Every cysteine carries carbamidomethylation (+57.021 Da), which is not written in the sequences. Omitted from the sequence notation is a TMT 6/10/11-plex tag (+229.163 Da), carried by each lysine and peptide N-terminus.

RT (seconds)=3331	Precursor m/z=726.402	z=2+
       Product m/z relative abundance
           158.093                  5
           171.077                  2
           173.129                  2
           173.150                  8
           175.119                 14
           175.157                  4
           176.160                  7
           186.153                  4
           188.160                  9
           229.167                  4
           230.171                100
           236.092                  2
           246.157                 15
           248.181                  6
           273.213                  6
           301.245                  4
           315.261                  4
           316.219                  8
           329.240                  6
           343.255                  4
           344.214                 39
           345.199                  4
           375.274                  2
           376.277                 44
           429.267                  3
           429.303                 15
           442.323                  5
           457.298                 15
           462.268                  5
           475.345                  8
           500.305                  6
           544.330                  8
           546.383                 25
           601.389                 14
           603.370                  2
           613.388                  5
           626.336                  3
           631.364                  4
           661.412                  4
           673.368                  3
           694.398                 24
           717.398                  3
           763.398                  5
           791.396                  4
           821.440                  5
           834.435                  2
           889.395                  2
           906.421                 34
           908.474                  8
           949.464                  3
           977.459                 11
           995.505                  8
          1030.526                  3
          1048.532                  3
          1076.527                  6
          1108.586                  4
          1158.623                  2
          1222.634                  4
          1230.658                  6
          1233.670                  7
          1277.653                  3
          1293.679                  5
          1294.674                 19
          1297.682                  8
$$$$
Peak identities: 376.277 -> y1, 475.345 -> y2, 546.383 -> y3, 661.412 -> y4, 821.440 -> y5, 908.474 -> y6, 995.505 -> y7, 1108.586 -> y8, 344.214 -> b1, 457.298 -> b2, 544.330 -> b3, 631.364 -> b4, 791.396 -> b5, 906.421 -> b6, 977.459 -> b7, 1076.527 -> b8, 889.395 -> b6-NH3, 316.219 -> a1, 429.303 -> a2, 603.370 -> a4, 763.398 -> a5, 949.464 -> a7, 1048.532 -> a8, 717.398 -> precursor-H2O++, 230.171 -> tag ion
Candidate peptides:
1. NLSSCDAVK (prob. 99%)
PTMs: only the fixed ones
Molecular formula: C55[13C]8H108N14[15N]2O20S
Share of listed intensity explained: 60%
Backbone bonds with an ion: 8 of 8
From protein: Plakophilin-4 (Pkp4, Q68FH0)
Taxon: Mus musculus
Neutral mass: 1450.789 Da
Termini: one end was not made by the enzyme
Order not shown by the fragments: none

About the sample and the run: This sample is of Mus musculus origin. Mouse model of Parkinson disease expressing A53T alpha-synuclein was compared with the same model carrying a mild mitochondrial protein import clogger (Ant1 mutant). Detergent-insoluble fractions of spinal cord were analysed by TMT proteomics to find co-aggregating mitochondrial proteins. Recorded for this sample: material: spinal cord, Triton X-100 insoluble fraction; extract: 0.5% Triton X-100 insoluble fraction. Peptides were produced with trypsin as the protease. MS used: Orbitrap Fusion Lumos.